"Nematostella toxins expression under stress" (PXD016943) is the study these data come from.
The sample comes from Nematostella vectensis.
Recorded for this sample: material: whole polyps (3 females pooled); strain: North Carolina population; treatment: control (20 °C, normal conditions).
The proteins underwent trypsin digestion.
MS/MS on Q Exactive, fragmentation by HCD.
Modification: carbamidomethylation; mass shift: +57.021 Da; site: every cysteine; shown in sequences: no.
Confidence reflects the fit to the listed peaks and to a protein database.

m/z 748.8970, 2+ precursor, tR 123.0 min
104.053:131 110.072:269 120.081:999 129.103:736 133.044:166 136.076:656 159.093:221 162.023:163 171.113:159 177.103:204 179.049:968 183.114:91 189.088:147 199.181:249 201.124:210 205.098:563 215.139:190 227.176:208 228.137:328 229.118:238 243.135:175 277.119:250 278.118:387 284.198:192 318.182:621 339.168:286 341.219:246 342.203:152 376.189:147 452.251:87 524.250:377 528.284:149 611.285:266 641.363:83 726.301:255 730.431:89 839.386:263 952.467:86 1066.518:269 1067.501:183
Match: GFLINLIDSPGHVD
Conf.: 99%
Calculated monoisotopic mass: 1495.7671 Da
Matched intensity: 42%
Bond coverage: 8 of 13
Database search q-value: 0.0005
Species: Nematostella vectensis
Measured neutral mass: 1495.779 Da
Peptide ends: one end was not made by the enzyme
Order taken from the database: G1-F2, P10-D14
Peak assignments: 110.07 imm H; 120.08 imm F; 177.10 a2+; 205.10 b2+; 318.18 b3+; 341.22 internal LIN; 342.20 internal LID; 524.25 y5+; 528.28 b5-NH3+; 611.29 y6+; 641.36 b6-NH3+; 726.30 y7+; 839.39 y8+; 952.47 y9+; 1066.52 y10+